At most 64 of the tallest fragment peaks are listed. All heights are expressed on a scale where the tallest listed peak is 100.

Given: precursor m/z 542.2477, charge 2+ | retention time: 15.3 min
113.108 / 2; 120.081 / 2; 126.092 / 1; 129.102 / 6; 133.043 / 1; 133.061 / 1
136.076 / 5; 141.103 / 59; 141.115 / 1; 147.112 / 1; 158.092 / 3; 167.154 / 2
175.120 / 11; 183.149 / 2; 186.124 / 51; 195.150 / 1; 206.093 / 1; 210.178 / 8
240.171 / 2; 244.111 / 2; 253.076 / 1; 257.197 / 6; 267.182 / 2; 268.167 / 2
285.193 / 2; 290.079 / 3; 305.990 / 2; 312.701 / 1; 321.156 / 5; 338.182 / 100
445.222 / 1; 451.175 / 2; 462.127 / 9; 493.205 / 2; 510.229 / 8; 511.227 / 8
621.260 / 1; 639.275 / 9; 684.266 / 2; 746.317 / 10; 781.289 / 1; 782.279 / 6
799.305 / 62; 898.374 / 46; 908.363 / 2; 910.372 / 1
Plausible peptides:
* (cam)-KVC(cam)EGDYR | 0.60
* K(cam)VC(cam)EGDYR | 0.30
Precursor neutral mass: 1082.481 Da
Explained peaks for the first candidate: 133.043 imm(C(cam)) | 136.076 imm(Y) | 158.092 y1-NH3 | 175.120 y1 | 186.124 b1 | 257.197 a2 | 267.182 b2-H2O | 268.167 b2-NH3 | 285.193 b2 | 290.079 int C(cam)E | 321.156 y2-NH3 | 338.182 y2 | 445.222 b3 | 462.127 int C(cam)EGD | 493.205 y4-NH3 | 510.229 y4 | 621.260 y5-H2O | 639.275 y5 | 746.317 b6 | 781.289 y6-H2O | 782.279 y6-NH3 | 799.305 y6 | 898.374 y7

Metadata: The sample material stems from Clostridioides difficile 630. Spore protein pellets in 8 M urea/100 mM NH4HCO3, sonicated, reduced (TCEP), alkylated (iodoacetamide), digested with Lys-C then trypsin, C18 desalted; nLC-1000 coupled to Q Exactive HF, DDA. Sample details: strain: 630; material: spores; extract: total spore proteins, urea 8 M. Proteolysis: trypsin. Acquisition: HCD on Q Exactive HF.